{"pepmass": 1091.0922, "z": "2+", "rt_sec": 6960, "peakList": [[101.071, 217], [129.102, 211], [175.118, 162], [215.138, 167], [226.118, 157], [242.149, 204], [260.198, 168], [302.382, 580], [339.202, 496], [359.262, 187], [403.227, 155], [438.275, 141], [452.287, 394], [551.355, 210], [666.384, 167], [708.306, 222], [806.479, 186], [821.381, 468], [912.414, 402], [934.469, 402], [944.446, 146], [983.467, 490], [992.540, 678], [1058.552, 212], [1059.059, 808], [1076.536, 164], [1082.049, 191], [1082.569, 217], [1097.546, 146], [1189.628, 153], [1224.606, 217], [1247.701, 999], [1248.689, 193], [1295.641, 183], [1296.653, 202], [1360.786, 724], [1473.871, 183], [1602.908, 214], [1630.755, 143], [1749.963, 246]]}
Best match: (ac)-M(ox)NKFEILGVVGEGAYGVVLK, strong, 90%
Theoretical neutral mass: 2180.1551 Da
Bonds covered: 9 of 19
Protein's organism: Homo sapiens
Observed mass: 2180.170 Da
Stretches of unproven order: M1-K3, G8-V10, G11-E12, G13-V17, L19-K20
Ions assigned: 129.102 y1-H2O, 260.198 y2, 359.262 y3, 708.306 b5, 806.479 y8, 821.381 b6, 934.469 b7, 992.540 y10, 1082.569 prec-NH3^2+, 1189.628 b10, 1247.701 y13, 1360.786 y14, 1473.871 y15, 1602.908 y16, 1749.963 y17

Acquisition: The sample is from Homo sapiens. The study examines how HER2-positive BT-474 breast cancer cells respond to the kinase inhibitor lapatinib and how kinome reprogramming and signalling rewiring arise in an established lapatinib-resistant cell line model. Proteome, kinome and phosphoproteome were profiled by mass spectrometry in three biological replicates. Sample details: material: cultured breast cancer cells. Ion dissociation was performed by HCD.